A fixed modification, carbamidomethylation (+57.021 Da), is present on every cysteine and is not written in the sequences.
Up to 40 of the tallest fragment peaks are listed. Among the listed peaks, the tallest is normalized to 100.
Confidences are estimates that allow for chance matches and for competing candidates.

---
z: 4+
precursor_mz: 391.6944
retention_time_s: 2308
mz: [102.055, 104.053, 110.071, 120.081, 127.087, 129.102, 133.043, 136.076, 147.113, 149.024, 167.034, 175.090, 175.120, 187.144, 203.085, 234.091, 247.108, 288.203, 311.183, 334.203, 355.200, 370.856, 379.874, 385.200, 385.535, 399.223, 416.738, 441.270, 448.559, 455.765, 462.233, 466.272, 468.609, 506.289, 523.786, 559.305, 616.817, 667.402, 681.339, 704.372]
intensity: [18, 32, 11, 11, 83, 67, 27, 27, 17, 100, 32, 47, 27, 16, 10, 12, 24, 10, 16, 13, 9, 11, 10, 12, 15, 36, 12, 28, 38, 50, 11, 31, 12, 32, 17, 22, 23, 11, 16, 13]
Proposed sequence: AMEDADVKNKWEK
P(correct): 0.99
Also possible: none close
Modifications: none
Calculated mass: 1562.7399 Da
Mass error: +5.5 ppm
Matched intensity: 35%
Bonds covered: 9 of 12
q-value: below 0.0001
Observed mass: 1562.748 Da
Order not fixed by the main ion series: A1-M2, N9-K10, W11-E12
Assigned peaks:
  102.055 imm E
  104.053 imm M
  129.102 y1-H2O
  147.113 y1
  175.090 a2
  203.085 b2
  311.183 y7+++
  416.738 y6++
  462.233 y3
  466.272 y7++
  523.786 y8++
  559.305 y9++
  616.817 y10++
  681.339 y11++
  704.372 y5

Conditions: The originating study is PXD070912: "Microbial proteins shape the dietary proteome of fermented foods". Recorded for this sample: material: tempeh; extract: SDS lysate, S-Trap tryptic peptides. The sample was digested using trypsin. Acquisition: HCD on Orbitrap Exploris 480.